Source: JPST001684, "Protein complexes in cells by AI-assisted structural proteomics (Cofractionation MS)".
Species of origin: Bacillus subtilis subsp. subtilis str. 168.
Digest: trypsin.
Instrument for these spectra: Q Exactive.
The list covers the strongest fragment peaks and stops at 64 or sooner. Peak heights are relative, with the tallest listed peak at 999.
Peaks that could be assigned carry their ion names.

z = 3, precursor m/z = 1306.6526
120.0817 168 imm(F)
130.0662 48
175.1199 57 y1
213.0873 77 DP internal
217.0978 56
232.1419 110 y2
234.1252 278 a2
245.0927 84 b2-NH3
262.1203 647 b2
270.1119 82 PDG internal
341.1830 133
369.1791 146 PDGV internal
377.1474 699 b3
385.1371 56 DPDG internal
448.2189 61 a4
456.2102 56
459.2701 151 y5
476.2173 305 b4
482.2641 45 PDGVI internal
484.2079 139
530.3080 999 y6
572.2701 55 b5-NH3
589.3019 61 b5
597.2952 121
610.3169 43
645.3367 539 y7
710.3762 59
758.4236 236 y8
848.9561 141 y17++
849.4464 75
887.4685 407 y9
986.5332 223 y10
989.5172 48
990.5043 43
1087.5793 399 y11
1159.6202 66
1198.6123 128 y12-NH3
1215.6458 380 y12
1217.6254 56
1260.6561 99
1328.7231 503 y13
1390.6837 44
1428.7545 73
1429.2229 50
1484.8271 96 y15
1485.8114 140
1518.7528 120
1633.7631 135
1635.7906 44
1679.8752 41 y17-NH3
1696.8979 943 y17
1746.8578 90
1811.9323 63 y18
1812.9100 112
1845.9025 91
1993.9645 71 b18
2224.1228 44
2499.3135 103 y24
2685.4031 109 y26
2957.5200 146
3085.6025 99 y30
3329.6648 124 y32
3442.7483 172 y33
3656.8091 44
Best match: NFDVLDEETGLADRGTFIIDPDGVIQTVEIN[+0.9840]AGGIGR
Est. probability: 99%
Bond coverage: 22 of 36; Protein's organism: Bacillus subtilis; Precursor neutral mass: 3916.936 Da; Order not fixed by the main ion series: N1-F2, D6-E7, E8-L11, A12-D13, R14-I18, P21-D22, G23-V24, G33-I35